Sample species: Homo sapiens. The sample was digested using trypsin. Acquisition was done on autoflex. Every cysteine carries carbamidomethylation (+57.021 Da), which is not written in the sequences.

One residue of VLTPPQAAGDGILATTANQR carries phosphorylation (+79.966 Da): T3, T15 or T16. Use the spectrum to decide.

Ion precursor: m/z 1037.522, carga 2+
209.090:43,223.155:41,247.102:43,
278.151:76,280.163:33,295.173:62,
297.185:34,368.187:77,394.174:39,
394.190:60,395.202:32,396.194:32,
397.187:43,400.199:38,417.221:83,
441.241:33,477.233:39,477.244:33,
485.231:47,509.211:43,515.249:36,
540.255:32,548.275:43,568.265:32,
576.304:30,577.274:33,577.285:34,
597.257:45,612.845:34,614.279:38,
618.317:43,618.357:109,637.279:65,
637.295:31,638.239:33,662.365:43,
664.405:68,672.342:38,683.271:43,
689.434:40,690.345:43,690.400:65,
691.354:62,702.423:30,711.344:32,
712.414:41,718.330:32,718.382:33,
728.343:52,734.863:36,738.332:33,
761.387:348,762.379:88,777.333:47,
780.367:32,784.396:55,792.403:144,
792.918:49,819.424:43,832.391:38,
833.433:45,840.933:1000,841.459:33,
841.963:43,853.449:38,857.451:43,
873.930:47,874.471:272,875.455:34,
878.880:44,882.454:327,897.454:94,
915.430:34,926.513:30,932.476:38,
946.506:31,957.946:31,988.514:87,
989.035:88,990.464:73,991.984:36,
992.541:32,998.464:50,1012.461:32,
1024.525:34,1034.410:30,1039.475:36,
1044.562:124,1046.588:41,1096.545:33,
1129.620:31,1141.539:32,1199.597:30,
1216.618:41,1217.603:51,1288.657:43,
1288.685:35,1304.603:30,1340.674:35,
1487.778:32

The position is T3, as in VLT[Phospho]PPQAAGDGILATTANQR. T3, not T15, is consistent with y7 at 761.387, y17²⁺ at 840.933 and y8 at 874.471. Checked against y7 at 761.387, y17²⁺ at 840.933 and y8 at 874.471: T3 fits, no fit for T16.

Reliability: 99%
Interpreted peaks:
840.933 → y17²⁺
761.387 → y7
882.454 → y18-H3PO4²⁺
874.471 → y8
792.403 → y16²⁺
1044.562 → y10
618.357 → b6-H3PO4
988.514 → precursor-H3PO4²⁺
417.221 → y3
857.451 → y8-NH3
690.345 → y6
1216.618 → y12
394.174 → b3
932.476 → b10-H3PO4
400.199 → y3-NH3
672.342 → y6-H2O
1340.674 → y14-H2O
915.430 → b9
1012.461 → b10-H2O
1199.597 → y12-NH3